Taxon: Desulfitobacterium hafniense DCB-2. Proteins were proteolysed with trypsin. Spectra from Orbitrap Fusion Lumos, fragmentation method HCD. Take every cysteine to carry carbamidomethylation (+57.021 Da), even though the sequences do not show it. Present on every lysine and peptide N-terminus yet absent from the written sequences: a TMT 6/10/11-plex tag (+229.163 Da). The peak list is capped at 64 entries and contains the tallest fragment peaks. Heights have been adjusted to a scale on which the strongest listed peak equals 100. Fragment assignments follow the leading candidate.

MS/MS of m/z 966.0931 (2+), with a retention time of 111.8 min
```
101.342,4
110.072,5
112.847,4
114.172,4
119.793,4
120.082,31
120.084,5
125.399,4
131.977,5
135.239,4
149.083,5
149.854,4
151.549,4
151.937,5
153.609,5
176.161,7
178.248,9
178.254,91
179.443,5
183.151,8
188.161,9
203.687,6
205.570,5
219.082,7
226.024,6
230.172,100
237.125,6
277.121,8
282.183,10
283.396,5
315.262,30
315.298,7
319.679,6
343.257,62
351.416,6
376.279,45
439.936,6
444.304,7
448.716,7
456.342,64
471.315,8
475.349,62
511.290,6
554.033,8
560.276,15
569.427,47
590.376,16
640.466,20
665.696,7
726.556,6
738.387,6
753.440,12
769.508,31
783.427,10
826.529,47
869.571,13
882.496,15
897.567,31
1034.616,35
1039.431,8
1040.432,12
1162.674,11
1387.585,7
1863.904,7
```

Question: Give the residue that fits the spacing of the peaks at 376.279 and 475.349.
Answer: A residue mass of 99.068, that of valine (V), matches the observed gap of 99.070.

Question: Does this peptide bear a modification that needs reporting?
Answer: No modifications to list.

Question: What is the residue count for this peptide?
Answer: It has 14 residues.

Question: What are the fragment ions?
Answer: y1 376.279; y2 475.349; y3 590.376; y4 753.440; y7 1034.616; y9 1162.674; b1 343.257; b2 456.342; b3 569.427; b4 640.466; b5 769.508; b6 826.529; b7 897.567; a1 315.262; a7 869.571; int. API 282.183; int. PIAYD 560.276; tag ion 230.172

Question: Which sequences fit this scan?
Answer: LLLAEGAPIAYDVK
Certainty: firm

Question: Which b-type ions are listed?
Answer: b1, b2, b3, b4, b5, b6 and b7.

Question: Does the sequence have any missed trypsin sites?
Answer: No.

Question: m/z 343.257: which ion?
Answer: The peak at m/z 343.257 comes from b1, that is, the first residue (L), charge 1+.